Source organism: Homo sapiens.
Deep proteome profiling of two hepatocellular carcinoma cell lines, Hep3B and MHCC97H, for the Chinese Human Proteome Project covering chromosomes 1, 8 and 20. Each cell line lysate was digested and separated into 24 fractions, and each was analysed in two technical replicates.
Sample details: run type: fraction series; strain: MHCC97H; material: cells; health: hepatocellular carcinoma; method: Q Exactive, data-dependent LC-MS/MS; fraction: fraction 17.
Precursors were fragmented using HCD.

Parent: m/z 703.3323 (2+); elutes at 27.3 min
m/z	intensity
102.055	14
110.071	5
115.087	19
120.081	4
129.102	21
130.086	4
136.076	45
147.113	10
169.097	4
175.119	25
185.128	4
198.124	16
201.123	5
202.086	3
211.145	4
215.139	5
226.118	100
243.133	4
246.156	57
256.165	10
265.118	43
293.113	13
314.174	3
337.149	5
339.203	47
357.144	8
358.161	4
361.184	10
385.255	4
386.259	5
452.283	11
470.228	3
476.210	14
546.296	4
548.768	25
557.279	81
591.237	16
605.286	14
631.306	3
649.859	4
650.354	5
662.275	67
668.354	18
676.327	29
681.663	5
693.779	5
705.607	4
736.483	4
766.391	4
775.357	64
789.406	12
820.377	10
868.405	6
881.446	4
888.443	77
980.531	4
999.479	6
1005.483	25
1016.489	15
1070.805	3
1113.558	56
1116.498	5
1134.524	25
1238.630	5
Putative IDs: {"YEPQLLADDDAR": "firm"}
Chemical formula: C60H92N16O23
Monoisotopic mass: 1404.6521 Da
Explained intensity: 70%
From protein: Protein C1orf43 (C1orf43, Q9BWL3)
Residues: 74-85
Organism: Homo sapiens
Observed mass: 1404.650 Da
Ion assignments: 226.118 -> int(PQ); 557.279 -> y10^2; 888.443 -> y8; 662.275 -> y6; 775.357 -> y7; 246.156 -> y2; 1113.558 -> y10; 339.203 -> int(PQL); 136.076 -> imm(Y); 265.118 -> a2; 548.768 -> y10-17^2; 175.119 -> y1; 198.124 -> int(PQ-28); 591.237 -> y5; 476.210 -> y4; 102.055 -> imm(E); 293.113 -> b2; 452.283 -> int(PQLL); 361.184 -> y3; 999.479 -> y9-17; 185.128 -> int(LA); 631.306 -> b5